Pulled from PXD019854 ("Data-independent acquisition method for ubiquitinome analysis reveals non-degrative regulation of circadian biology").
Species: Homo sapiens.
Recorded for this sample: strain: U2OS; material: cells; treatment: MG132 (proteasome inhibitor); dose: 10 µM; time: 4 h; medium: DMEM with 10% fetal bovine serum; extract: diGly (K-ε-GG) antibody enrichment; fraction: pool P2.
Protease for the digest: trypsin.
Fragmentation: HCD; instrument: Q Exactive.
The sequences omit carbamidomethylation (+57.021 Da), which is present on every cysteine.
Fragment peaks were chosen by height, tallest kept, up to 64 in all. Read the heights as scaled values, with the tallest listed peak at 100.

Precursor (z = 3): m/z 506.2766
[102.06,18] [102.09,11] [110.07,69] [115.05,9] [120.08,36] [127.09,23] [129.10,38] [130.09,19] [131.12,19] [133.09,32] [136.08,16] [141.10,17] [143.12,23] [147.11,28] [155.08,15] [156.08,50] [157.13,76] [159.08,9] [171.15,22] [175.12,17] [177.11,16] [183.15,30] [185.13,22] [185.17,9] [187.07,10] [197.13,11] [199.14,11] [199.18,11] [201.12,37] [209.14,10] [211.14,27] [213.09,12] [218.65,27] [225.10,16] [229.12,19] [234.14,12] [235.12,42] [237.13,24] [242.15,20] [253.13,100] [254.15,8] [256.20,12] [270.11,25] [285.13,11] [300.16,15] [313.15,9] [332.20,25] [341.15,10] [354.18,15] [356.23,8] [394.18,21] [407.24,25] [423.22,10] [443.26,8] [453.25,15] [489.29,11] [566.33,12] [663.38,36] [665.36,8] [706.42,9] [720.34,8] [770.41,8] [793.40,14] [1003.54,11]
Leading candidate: GPDAASK[+114.0429]LPLVTPH
Confidence in the match: 99%
PTMs: a diglycine remnant of ubiquitin on K7 | Chemical formula: C67H109N19O21 | Theoretical neutral mass: 1515.8045 Da | Precursor error: +2.3 ppm | Intensity explained: 35% | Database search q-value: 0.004 | Protein match: 26S proteasome regulatory subunit 4 (PSMC1, P62191) | Protein positions: 42-55 | Precursor neutral mass: 1515.808 Da | Cleavage: one end was not made by the enzyme
Fragment annotation: 156.08 (y1) | 253.13 (y2) | 354.18 (y3) | 453.25 (y4) | 566.33 (y5) | 663.38 (y6) | 332.20 (y6^2) | 155.08 (b2) | 270.11 (b3) | 341.15 (b4) | 235.12 (y2-H2O) | 394.18 (b5-H2O) | 127.09 (a2) | 313.15 (a4) | 443.26 (internal SK[+114.0429]L) | 110.07 (H immonium)